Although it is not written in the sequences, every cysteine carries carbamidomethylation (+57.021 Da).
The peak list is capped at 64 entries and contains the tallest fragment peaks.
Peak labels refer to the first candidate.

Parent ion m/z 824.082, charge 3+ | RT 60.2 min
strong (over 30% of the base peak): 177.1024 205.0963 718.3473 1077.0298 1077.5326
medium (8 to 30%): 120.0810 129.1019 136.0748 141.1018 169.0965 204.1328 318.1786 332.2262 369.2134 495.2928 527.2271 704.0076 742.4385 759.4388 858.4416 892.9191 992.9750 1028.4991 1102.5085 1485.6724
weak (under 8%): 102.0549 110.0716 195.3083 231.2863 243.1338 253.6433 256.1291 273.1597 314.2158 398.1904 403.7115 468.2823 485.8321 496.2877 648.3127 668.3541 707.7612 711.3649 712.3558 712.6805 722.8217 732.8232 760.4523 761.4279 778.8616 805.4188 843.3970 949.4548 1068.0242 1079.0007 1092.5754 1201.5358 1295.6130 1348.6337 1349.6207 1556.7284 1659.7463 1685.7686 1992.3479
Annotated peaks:
204.1328,y(2) +GK
332.2262,y(3) +K
495.2928,y(4) +Y
711.3649,y(6) +TD
858.4416,y(7) +F
1102.5085,y(9) +ED
1348.6337,y(11) +FV
1485.6724,y(12) +H
1556.7284,y(13) +A
778.8616,y(13) 2+
1685.7686,y(14) +E
843.3970,y(14) 2+
892.9191,y(15) 2+ +V
949.4548,y(16) 2+ +L
992.9750,y(17) 2+ +S
1028.4991,y(18) 2+ +A
1077.0298,y(19) 2+ +P
718.3473,y(19) 3+
205.0963,b(2) +GF
318.1786,b(3) +I
129.1019,y(1)-H2O
314.2158,y(3)-H2O
1068.0242,y(19)-H2O 2+
177.1024,a(2)
141.1018,int. PA-CO
169.0965,int. PA
256.1291,int. PAS
369.2134,int. IPAS
468.2823,int. PASLV
102.0549,immonium E
110.0716,immonium H
120.0810,immonium F
136.0748,immonium Y
1077.5326,y(19) 2+ iso1
Possible sequences:
1) GFIPASLVEAHFVEDFTDYKGK	99%
Molecular formula: C116H168N26O34; Calculated mass: 2469.2216 Da; Intensity explained: 80%; Bonds covered: 16 of 21; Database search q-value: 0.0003; Source protein: Small ribosomal subunit protein bS1 homolog (ypfD, P38494); Position in protein: 125-146; Protein's organism: Bacillus subtilis; Order taken from the database: G1-F2, F12-V13, E14-D15, T17-D18, G21-K22

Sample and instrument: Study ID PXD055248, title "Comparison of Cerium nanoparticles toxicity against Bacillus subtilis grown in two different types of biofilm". Sample source (organism): Bacillus subtilis. Sample details: strain: NCIB3610. The proteins were cleaved with trypsin. Instrument = Q Exactive.